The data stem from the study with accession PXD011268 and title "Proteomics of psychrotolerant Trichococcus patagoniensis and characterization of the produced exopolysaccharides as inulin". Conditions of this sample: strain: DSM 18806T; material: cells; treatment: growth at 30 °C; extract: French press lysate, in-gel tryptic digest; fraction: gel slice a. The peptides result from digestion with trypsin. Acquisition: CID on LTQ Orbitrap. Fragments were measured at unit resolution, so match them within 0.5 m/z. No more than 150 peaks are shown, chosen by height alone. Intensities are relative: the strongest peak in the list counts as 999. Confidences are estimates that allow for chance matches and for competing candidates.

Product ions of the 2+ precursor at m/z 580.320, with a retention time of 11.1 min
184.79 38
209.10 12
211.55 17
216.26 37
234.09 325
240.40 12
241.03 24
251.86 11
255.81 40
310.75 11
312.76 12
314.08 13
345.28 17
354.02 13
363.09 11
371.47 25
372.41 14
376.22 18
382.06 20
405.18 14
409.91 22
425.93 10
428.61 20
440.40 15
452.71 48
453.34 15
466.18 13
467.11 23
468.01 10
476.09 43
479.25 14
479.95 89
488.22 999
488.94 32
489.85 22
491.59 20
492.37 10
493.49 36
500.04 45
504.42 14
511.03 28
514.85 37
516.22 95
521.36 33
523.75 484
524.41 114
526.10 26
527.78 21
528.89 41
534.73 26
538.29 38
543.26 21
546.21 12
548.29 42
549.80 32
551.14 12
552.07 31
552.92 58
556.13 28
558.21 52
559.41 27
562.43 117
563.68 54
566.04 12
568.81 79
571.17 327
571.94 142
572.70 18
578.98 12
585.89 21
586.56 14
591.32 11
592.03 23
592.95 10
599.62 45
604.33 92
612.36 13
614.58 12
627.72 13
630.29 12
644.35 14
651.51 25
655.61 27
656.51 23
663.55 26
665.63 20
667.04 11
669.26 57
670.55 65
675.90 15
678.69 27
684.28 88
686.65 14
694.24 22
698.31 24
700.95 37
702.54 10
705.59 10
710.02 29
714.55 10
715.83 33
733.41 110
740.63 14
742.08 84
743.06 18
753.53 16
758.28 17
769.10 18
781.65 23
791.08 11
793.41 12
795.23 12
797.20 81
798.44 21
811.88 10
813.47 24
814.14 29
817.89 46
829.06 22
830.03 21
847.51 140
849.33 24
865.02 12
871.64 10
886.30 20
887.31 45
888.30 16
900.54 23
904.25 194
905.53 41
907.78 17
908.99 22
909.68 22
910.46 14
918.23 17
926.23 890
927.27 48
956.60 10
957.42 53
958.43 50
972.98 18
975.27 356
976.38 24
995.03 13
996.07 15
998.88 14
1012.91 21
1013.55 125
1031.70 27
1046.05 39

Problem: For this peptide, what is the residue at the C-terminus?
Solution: K = lysine.

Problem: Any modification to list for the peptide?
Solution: No.

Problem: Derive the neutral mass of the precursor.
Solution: Take the m/z, subtract 1.00728, multiply what remains by 2, and you get 1158.625 Da.

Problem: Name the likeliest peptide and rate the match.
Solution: LAAGNEKLESK
Confidence in the match: 99%

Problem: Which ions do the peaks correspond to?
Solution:
* 234.09 = y2
* 476.09 = y4
* 488.22 = y9++
* 523.75 = y10++
* 538.29 = b6-H2O
* 556.13 = b6
* 571.17 = p-H2O++
* 604.33 = y5
* 684.28 = b7
* 733.41 = y6
* 797.20 = b8
* 847.51 = y7
* 904.25 = y8
* 926.23 = b9
* 927.27 = b9 isotope
* 957.42 = y9-H2O
* 975.27 = y9
* 976.38 = y9 isotope
* 1013.55 = b10

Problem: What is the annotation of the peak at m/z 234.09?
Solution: Peak at m/z 234.09, assigned y2: the last 2 residues (SK), charge 1+.

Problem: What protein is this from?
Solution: Methionine synthase (C8U37_12421, A0A2T5IBA8), residues 661 to 671.

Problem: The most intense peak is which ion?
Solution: The peak at m/z 488.22 belongs to y9++, i.e. the last 9 residues (AGNEKLESK), charge 2+.